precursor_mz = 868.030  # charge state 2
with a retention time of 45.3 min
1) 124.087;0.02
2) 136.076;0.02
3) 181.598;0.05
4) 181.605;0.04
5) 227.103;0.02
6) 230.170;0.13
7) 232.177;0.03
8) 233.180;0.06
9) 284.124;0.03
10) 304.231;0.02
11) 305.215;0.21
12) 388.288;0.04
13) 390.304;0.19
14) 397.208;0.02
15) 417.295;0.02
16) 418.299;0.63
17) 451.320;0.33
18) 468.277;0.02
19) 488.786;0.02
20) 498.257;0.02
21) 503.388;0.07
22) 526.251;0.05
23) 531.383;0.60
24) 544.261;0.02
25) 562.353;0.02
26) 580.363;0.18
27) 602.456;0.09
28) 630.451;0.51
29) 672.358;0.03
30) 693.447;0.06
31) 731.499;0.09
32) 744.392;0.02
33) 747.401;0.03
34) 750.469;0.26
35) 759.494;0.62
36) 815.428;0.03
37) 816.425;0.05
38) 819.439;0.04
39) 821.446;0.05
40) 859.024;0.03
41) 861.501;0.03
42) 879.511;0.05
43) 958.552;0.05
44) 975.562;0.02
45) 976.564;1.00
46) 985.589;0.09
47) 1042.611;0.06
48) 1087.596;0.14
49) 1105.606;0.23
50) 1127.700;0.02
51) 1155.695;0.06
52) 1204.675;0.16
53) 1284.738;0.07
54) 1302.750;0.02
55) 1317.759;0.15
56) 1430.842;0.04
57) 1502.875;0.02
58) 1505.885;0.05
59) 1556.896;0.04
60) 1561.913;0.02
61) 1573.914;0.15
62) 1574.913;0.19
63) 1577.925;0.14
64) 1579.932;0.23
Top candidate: [+304.2071]-LLVEPEGLEK[+304.2071]
Estimated confidence: secure, 99%
Formula: C67[13C]14H137N13[15N]4O23; Bonds covered: 9 of 9; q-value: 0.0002; Termini: one end was not made by the enzyme; Order taken from the database: none
Fragment assignments: 227.103 is int(EP) | 284.124 is int(PEG) | 305.215 is whole tag | 390.304 is a1 | 397.208 is int(PEGL) | 418.299 is b1 | 451.320 is y1 | 488.786 is y6²⁺ | 503.388 is a2 | 526.251 is int(PEGLE) | 531.383 is b2 | 562.353 is y2-H2O | 580.363 is y2 | 602.456 is a3 | 630.451 is b3 | 693.447 is y3 | 731.499 is a4 | 750.469 is y4 | 759.494 is b4 | 859.024 is precursor-H2O²⁺ | 861.501 is y5-H2O | 879.511 is y5 | 958.552 is y6-H2O | 976.564 is y6 | 985.589 is b6 | 1042.611 is b7 | 1087.596 is y7-H2O | 1105.606 is y7 | 1127.700 is a8 | 1155.695 is b8 | 1204.675 is y8 | 1284.738 is b9 | 1317.759 is y9

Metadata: Species of origin: Mus musculus. Sample details: multiplex: pooled TMTpro-16plex channels of mixed experimental conditions. The sample was digested using trypsin. Fragmentation: HCD; instrument: Orbitrap Eclipse.